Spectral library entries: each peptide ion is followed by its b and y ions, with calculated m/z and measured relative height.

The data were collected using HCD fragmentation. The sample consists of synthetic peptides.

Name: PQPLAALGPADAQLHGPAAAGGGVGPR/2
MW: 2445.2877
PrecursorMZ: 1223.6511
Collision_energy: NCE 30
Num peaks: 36
175.119 1 y1
226.119 61 b2
272.172 2 y2
323.171 7 b3
329.193 8 y3
436.255 19 b4
507.293 25 b5
542.305 2 y6
578.330 35 b6
599.326 14 y7
670.363 14 y8
691.414 35 b7
708.379 3 y16++
741.400 4 y9
748.435 18 b8
849.937 12 y19++
878.448 24 y20++
909.490 28 y11
916.525 2 b10
934.990 19 y21++
966.512 75 y12
970.508 10 y22++
1006.027 13 y23++
1031.552 16 b11
1102.589 13 b12
1103.570 45 y13
1111.095 100 y25++
1216.655 15 y14
1343.732 3 b14
1344.713 12 y15
1415.750 32 y16
1480.791 13 b15
1530.777 9 y17
1698.867 19 y19
1755.889 25 y20
1868.973 7 y21

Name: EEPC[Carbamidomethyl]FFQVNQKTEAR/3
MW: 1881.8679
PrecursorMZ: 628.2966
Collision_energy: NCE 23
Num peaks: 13
175.119 1 y1
246.156 4 y2
259.092 18 b2
423.725 4 y7++
473.259 6 y8++
476.246 1 y4
537.289 13 y9++
604.341 1 y5
610.823 27 y10++
684.357 23 y11++
764.372 12 y12++
812.899 100 y13++
846.443 3 y7

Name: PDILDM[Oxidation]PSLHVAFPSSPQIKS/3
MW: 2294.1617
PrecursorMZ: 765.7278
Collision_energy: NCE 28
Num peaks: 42
213.087 100 b2
234.145 27 y2
326.171 58 b3
347.229 7 y3
422.232 6 y8++
439.255 11 b4
475.287 1 y4
495.766 3 y9++
554.282 32 b5
568.276 45 b10++
572.340 20 y5
617.810 17 b11++
649.349 7 y12++
653.329 22 b12++
659.372 6 y6
701.317 8 b6
726.863 10 b13++
746.404 5 y7
749.407 2 y14++
775.390 2 b14++
797.933 16 y15++
818.906 2 b15++
843.457 50 y8
862.422 5 b16++
871.451 14 y16++
928.964 18 y17++
974.977 5 b18++
985.506 16 y18++
990.525 18 y9
998.486 5 b9
1031.519 2 b19++
1042.048 9 y19++
1061.563 26 y10
1099.562 10 y20++
1135.545 2 b10
1160.631 11 y11
1234.614 2 b11
1297.690 6 y12
1305.651 3 b12
1410.774 1 y13
1452.719 4 b13
1594.859 1 y15

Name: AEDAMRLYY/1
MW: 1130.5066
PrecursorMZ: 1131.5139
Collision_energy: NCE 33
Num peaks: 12
201.087 3 b2
316.114 14 b3
345.145 2 y2
387.151 21 b4
518.192 7 b5
614.330 5 y4
674.293 30 b6
745.370 10 y5
787.377 8 b7
816.407 100 y6
931.434 27 y7
950.440 14 b8

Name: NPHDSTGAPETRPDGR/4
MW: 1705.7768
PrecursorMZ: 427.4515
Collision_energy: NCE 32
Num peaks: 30
175.119 3 y1
212.103 1 b2
222.614 1 y4++
232.140 47 y2
232.598 1 b4++
276.114 1 b5++
300.664 1 y5++
309.826 47 y8+++
347.167 1 y3
349.162 2 b3
351.188 40 y6++
355.149 1 b7++
386.195 1 y11+++
415.709 31 y7++
444.220 10 y4
464.236 100 y8++
499.234 2 y14+++
499.754 6 y9++
528.265 23 y10++
531.585 1 y15+++
551.221 4 b5
578.789 2 y11++
622.305 3 y12++
652.269 1 b6
679.818 3 y13++
680.816 1 b13++
701.369 1 y6
709.290 12 b7
748.348 1 y14++
780.327 3 b8

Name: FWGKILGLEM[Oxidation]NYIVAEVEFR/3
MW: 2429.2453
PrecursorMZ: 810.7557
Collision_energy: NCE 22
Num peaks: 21
322.187 7 y2
334.155 8 b2
451.230 6 y3
550.298 11 y4
596.315 8 b10++
653.337 12 b11++
679.341 19 y5
734.868 38 b12++
745.440 14 b6
750.378 44 y6
758.361 7 y12++
791.410 100 b13++
840.945 11 b14++
843.414 10 y14++
849.446 78 y7
876.463 9 b15++
899.956 12 y15++
915.545 7 b8
940.984 7 b16++
962.531 51 y8
1049.056 8 y18++

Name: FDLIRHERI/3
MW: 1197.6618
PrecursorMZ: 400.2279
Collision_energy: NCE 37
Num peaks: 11
132.102 15 y1
263.103 7 b2
277.656 6 y4++
288.203 13 y2
355.706 20 y5++
412.248 100 y6++
417.246 8 y3
468.791 28 y7++
526.304 27 y8++
554.305 27 y4
782.431 6 b6

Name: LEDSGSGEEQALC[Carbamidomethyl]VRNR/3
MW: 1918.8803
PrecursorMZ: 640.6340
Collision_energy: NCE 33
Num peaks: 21
175.119 4 y1
243.134 23 b2
289.162 2 y2
352.685 1 y5++
358.161 6 b3
409.227 1 y6++
444.745 2 y7++
445.193 1 b4
445.263 1 y3
508.775 7 y8++
544.331 1 y4
573.296 8 y9++
637.817 3 y10++
666.328 15 y11++
704.362 1 y5
709.844 13 y12++
738.355 25 y13++
781.871 52 y14++
839.384 100 y15++
888.483 1 y7
903.905 27 y16++